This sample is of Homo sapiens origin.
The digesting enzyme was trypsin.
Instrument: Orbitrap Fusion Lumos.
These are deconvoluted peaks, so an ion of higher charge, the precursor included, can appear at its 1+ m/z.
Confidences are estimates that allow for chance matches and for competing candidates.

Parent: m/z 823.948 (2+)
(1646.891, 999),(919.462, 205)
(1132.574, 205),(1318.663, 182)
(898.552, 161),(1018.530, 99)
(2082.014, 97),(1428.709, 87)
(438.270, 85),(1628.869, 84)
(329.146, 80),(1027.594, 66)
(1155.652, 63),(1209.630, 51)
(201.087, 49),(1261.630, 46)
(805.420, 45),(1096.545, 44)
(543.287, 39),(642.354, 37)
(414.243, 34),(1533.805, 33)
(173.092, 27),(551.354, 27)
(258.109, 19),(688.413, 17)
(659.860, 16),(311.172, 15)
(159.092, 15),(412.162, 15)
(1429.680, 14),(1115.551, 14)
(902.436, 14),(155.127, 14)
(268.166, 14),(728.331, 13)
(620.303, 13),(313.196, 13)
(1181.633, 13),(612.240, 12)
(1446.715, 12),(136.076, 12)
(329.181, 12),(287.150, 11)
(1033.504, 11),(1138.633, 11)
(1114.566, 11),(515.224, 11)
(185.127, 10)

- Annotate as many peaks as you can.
  136.076,Y immonium
185.127,y1
268.166,int. LPG
311.172,b3-H2O
329.181,b3
438.270,y4
551.354,y5
620.303,b5
659.860,y11 2+
688.413,y6
898.552,y8
1027.594,y9
1096.545,b9
1138.633,y10-NH3
1155.652,y10
1181.633,a10
1209.630,b10
1533.805,y13
1646.891,p

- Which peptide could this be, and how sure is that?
  LSQYQEPLHLPGVR(+10.01)
Chance of being right: 99%

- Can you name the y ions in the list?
  y1, y4, y5, y6, y8, y9, y10, y11 and y13.

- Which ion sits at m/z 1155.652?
  The annotation at m/z 1155.652 is y10, which stands for the last 10 residues (QEPLHLPGVR), charge 1+.

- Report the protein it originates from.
  Propionyl-CoA carboxylase alpha chain, mitochondrial (PCCA, P05165), residues 417 to 430.